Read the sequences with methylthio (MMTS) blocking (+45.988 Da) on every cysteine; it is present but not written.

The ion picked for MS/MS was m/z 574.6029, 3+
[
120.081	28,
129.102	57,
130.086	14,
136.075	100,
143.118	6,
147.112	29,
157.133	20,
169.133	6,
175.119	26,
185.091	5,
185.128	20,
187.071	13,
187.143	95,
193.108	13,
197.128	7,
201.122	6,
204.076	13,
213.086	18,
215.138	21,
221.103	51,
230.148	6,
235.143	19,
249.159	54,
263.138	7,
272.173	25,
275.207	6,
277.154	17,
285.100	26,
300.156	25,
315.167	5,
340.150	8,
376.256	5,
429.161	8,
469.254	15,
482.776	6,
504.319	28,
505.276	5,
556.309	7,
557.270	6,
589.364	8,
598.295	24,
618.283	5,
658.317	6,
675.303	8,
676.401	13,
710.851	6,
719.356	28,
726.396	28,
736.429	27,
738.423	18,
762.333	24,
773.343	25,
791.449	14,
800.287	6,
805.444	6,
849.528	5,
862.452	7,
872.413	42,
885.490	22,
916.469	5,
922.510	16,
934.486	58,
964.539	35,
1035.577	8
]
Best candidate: M[Oxidation]HPDTDSPVKEFFR (confidence 99%)
PTMs: oxidation on M1
Formula: C76H112N20O24S
Theoretical neutral mass: 1720.7879 Da
Error: -0.6 ppm
Cleavages seen: 7 of 13
Order not fixed by the main ion series: M1-H2, P3-D6, P8-V9
Ions assigned: {"175.119": "y1+", "469.254": "y3+", "598.295": "y4+", "726.396": "y5+", "922.510": "y7+", "505.276": "y8++", "719.356": "y12++", "285.100": "b2+", "800.287": "b7+", "710.851": "y12-NH3++", "221.103": "b2-CH4SO+", "120.081": "imm(F)"}
Looks chimeric with: LADIFNVTKK, 2+, precursor 574.84. Ions: y1+ 147.112, b2+ 185.128, y2+ 275.207, b3+ 300.156, y3+ 376.256, y5+ 589.364, y6+ 736.429, y8+ 964.539, y9+ 1035.577

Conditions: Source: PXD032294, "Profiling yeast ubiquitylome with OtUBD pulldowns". Species sampled: Saccharomyces cerevisiae. Sample details: material: whole cell lysate, affinity pulldown eluate; medium: YPD; time: mid-exponential phase. The peptides result from digestion with trypsin. Instrument: Q Exactive.